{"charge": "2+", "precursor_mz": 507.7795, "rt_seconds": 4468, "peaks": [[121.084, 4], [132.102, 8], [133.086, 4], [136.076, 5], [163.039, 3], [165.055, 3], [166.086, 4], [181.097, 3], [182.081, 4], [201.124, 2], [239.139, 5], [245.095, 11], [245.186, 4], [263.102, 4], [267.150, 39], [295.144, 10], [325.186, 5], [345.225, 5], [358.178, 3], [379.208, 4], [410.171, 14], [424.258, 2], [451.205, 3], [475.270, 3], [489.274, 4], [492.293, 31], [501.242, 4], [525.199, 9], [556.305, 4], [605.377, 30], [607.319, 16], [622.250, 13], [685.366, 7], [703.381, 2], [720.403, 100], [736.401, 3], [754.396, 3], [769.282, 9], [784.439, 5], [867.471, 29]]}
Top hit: FFDIFGRL (high)
Modifications: none
Elemental formula: C51H71N11O11
Monoisotopic mass: 1013.5335 Da
Precursor mass error: +10.8 ppm
Cleavages seen: 6 of 7
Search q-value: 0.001
Protein: Hamartin (TSC1, Q92574)
Measured neutral mass: 1013.544 Da
Order taken from the database: G6-R7
Explained peaks: y6 (720.403), a2 (267.150), y4 (492.293), y5 (605.377), y7 (867.471), b3 (410.171), b2 (295.144), y1 (132.102), y3 (345.225), internal FD (263.102), y4-NH3 (475.270), y6-NH3 (703.381)
Likely also present: FFDDPM(ox)LL (2+), giving y2 (245.186), y4 (489.274), b4 (525.199), b5 (622.250), b6 (769.282)

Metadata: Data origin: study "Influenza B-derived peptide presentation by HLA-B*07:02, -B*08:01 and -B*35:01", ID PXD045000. organism=Homo sapiens. Sample details: strain: C1R.B*35:01; material: B-lymphoblastoid cells; genotype: transfected with HLA-B*35:01; treatment: uninfected; extract: HLA class I peptides immunopurified with W6/32 antibody; fraction: pool 5. Protease digestion: not performed. Acquisition instrument: Q Exactive.